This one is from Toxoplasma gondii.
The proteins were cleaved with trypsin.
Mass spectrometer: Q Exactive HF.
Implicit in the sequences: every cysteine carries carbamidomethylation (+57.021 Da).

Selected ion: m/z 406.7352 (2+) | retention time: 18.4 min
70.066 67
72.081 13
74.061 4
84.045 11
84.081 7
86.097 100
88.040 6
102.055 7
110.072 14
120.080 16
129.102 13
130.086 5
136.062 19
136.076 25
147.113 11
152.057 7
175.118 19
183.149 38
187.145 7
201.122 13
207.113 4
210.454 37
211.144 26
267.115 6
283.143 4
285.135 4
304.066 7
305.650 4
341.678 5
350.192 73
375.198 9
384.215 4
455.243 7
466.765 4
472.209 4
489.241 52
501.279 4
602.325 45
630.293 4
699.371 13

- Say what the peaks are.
  immonium L/I 86.097
y6++ 350.192
immonium P 70.066
y4 489.241
y5 602.325
a2 183.149
b2 211.144
y1 175.118
y6 699.371
immonium E-H2O 84.045
y3 375.198
immonium E 102.055
y6-NH3++ 341.678
y4-NH3 472.209

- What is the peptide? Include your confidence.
  1) LPLNAER - 0.95

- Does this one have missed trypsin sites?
  No site was missed.

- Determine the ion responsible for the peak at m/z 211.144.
  Ion b2 is the peak at m/z 211.144: the first 2 residues (LP), charge 1+.

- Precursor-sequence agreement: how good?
  m/z calculated: 406.7349. Resulting error: +0.8 ppm.